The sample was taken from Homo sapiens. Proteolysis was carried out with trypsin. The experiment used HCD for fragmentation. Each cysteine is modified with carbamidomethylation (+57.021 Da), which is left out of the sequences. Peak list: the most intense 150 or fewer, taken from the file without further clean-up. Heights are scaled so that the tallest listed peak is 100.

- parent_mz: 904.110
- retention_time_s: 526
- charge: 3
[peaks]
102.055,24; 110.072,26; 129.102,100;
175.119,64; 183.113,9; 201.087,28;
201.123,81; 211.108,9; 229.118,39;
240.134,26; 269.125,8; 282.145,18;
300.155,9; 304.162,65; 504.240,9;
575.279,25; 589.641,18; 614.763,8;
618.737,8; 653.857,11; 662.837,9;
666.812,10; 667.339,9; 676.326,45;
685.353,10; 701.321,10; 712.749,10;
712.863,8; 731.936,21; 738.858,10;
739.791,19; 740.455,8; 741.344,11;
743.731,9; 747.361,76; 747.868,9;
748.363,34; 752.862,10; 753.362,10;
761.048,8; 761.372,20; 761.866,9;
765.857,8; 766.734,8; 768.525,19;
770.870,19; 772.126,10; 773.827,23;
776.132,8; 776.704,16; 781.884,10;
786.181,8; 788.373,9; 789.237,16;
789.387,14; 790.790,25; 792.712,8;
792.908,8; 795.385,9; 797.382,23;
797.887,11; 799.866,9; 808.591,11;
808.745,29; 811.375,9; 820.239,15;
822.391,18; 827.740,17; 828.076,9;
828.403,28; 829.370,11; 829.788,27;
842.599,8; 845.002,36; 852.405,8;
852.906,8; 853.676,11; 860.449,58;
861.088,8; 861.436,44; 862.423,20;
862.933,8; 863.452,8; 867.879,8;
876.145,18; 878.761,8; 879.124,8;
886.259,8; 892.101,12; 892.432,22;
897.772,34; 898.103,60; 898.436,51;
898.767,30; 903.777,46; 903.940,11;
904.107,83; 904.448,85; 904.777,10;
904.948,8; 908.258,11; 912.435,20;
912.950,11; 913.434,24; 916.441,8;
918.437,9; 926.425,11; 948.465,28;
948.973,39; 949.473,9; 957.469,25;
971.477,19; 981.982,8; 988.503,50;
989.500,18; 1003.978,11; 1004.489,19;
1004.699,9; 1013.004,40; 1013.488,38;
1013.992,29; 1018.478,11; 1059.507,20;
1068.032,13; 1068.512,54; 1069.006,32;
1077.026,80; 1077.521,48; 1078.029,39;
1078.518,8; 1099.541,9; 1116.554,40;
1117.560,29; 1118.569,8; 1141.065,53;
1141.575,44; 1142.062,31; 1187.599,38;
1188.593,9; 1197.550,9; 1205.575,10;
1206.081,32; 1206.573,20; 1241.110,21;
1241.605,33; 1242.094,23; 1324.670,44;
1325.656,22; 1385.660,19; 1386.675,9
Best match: EVAEKQEATRQDHAQQLATAAEER isolated at M+1 (90%)
Modified residues: none; Molecular formula: C110H181N37O43; Calculated mass: 2708.3114 Da; Intensity explained: 64%; Bonds covered: 19 of 23; From protein: Nuclear mitotic apparatus protein 1 (NUMA1, Q14980); Organism: Homo sapiens; Precursor neutral mass: 2709.308 Da (M+1 peak); Order not fixed by the main ion series: E1-V2, R10-D12, A21-E22
Fragment assignments: 904.448 -> parent+++ iso2, 904.107 -> parent+++ iso1, 201.123 -> a2, 1077.026 -> y19++, 747.361 -> y7, 304.162 -> y2, 175.119 -> y1, 898.103 -> parent-H2O+++ iso1, 860.449 -> y8, 1068.512 -> y19-NH3++, 1141.065 -> y20++, 898.436 -> parent-H2O+++ iso2, 988.503 -> y9, 1077.521 -> y19++ iso1, 903.777 -> parent+++, 676.326 -> y6, 1141.575 -> y20++ iso1, 1324.670 -> y12, 1116.554 -> y10, 1013.004 -> y18++, 948.973 -> y17++ iso1, 229.118 -> b2, 1078.029 -> y19++ iso2, 1187.599 -> y11, 748.363 -> y7 iso1, 897.772 -> parent-H2O+++, 1241.605 -> y22++ iso1, 1069.006 -> y19-NH3++ iso1, 1206.081 -> y21++ iso1, 898.767 -> parent-H2O+++ iso3, 1117.560 -> y10 iso1, 948.465 -> y17++, 201.087 -> int. AE, 110.072 -> H immonium, 575.279 -> y5, 102.055 -> a1, 797.382 -> b14++, 1241.110 -> y22++, 1059.507 -> b19-NH3++, 1206.573 -> y21++ iso2, 862.423 -> y15++, 1385.660 -> b12, 971.477 -> y9-NH3, 1004.489 -> y18-NH3++, 989.500 -> y9 iso1, 282.145 -> b3-H2O, 827.740 -> y22+++, 1068.032 -> b19++, 797.887 -> b14++ iso1, 912.950 -> y16++, 1003.978 -> y18-H2O++, 1205.575 -> y21++, 904.777 -> parent+++ iso3, 685.353 -> b6, 752.862 -> b13-H2O++, 753.362 -> b13-H2O++ iso1, 504.240 -> y4, 211.108 -> b2-H2O, 300.155 -> b3, 788.373 -> b14-H2O++, 667.339 -> b6-H2O, 662.837 -> y12++, 1099.541 -> y10-NH3, 1386.675 -> b12 iso1, 949.473 -> y17++ iso2, 1188.593 -> y11 iso1, 828.076 -> y22+++ iso1, 852.906 -> b15-H2O++ iso1, 1118.569 -> y10 iso2, 862.933 -> y15++ iso1, 981.982 -> b17++, 852.405 -> b15-H2O++, 916.441 -> b16-H2O++